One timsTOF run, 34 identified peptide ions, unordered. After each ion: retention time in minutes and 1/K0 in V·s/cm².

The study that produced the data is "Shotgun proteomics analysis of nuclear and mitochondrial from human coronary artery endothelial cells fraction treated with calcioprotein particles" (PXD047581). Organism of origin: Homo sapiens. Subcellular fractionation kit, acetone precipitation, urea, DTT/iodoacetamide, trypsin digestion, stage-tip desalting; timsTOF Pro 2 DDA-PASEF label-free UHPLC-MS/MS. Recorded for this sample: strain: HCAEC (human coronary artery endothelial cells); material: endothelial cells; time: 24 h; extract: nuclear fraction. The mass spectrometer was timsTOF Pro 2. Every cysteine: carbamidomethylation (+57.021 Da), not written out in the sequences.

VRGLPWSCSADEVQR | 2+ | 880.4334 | 21.7 min | 1.081
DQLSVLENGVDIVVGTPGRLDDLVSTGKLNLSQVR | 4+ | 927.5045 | 51.7 min | 1.126
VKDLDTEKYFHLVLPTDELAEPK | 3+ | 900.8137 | 40.4 min | 1.029
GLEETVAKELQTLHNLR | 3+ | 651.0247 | 41.7 min | 0.898
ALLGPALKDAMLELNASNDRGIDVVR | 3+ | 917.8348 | 43.9 min | 1.122
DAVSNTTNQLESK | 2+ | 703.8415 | 14.5 min | 0.974
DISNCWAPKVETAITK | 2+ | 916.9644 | 30.6 min | 1.112
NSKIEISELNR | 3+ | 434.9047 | 14.9 min | 0.746
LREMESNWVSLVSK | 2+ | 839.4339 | 31.3 min | 1.071
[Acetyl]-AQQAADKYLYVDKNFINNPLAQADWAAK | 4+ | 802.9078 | 45.6 min | 0.994
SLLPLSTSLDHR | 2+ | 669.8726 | 29.3 min | 0.988
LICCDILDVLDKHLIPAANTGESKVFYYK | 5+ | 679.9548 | 47.9 min | 0.963
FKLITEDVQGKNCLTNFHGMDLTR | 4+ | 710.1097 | 34.3 min | 0.949
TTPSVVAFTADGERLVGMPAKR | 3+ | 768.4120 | 34.5 min | 1.016
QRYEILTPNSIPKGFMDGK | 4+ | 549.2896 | 32.5 min | 0.849
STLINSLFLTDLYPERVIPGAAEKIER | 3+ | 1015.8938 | 48.8 min | 1.123
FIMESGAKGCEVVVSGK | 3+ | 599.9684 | 20.7 min | 0.847
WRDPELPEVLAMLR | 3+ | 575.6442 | 47.0 min | 0.861
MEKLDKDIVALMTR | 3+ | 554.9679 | 32.0 min | 0.798
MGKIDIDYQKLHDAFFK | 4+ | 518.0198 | 35.6 min | 0.828
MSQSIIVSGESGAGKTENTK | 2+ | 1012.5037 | 13.6 min | 1.236
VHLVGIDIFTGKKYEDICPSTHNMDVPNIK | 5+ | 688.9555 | 38.1 min | 1.010
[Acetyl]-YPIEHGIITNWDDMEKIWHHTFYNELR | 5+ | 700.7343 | 50.4 min | 0.939
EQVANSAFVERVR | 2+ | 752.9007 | 16.1 min | 1.037
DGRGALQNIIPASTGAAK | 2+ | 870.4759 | 26.0 min | 1.101
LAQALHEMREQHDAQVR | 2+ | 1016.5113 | 10.3 min | 1.225
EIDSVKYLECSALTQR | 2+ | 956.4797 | 30.1 min | 1.210
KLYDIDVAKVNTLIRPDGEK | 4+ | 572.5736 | 31.1 min | 0.893
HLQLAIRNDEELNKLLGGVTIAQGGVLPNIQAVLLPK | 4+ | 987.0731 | 51.2 min | 1.196
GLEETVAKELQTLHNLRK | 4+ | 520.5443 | 36.6 min | 0.764
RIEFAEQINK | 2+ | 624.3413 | 15.5 min | 0.936
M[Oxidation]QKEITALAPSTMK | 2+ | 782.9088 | 16.9 min | 1.055
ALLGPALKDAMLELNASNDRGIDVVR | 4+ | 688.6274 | 43.9 min | 0.924
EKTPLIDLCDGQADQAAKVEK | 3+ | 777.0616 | 22.9 min | 0.971